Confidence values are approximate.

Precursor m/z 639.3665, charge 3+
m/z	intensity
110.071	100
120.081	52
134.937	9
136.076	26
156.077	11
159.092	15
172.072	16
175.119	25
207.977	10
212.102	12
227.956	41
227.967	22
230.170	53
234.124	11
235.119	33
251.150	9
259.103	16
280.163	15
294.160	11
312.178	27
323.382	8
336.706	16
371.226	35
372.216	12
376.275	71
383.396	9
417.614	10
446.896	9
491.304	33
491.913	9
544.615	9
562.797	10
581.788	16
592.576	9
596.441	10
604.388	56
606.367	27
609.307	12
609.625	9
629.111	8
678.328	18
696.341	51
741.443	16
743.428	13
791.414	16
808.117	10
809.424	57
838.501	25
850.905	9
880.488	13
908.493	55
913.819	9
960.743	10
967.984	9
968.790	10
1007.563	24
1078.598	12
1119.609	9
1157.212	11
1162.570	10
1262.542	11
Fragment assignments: 110.071 [Imm-H] | 136.076 [Imm-Y] | 230.170 [whole tag] | 235.119 [internal PH] | 251.150 [internal HL] | 371.226 [y4++] | 376.275 [y1] | 491.304 [y2] | 604.388 [y3] | 609.307 [b3] | 678.328 [b4-H2O] | 696.341 [b4] | 741.443 [y4] | 791.414 [b5-H2O] | 809.424 [b5] | 838.501 [y5] | 908.493 [b6] | 1007.563 [b7] | 1078.598 [b8]
Proposed peptide: [TMT6plex]-DTYSIVVAPHLDK[TMT6plex] (high)
Mods: a TMT 6/10/11-plex tag on the N-terminus and a TMT 6/10/11-plex tag on K13 | Formula: C82[13C]8H144N18[15N]2O25 | Monoisotopic mass: 1915.0821 Da | Mass error: -2.3 ppm | Share of listed intensity explained: 54% | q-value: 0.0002 | From protein: Ubiquitin carboxyl-terminal hydrolase (Usp5, Q9VZU7) | Taxon: Drosophila melanogaster | Measured neutral mass: 1915.078 Da | Residues whose order the peaks leave open: D1-Y3

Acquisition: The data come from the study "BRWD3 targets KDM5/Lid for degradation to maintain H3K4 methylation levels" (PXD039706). Organism(s): Drosophila melanogaster. The sample: material: embryos; time: 18-24 h after egg laying; extract: anti-HA immunoprecipitation; mixed conditions: BRWD3-HA IP and Oregon-R control IP, 3 replicates each. Enzymatic digestion was performed using trypsin. For these measurements the instrument was Orbitrap Fusion and fragmentation was done by HCD.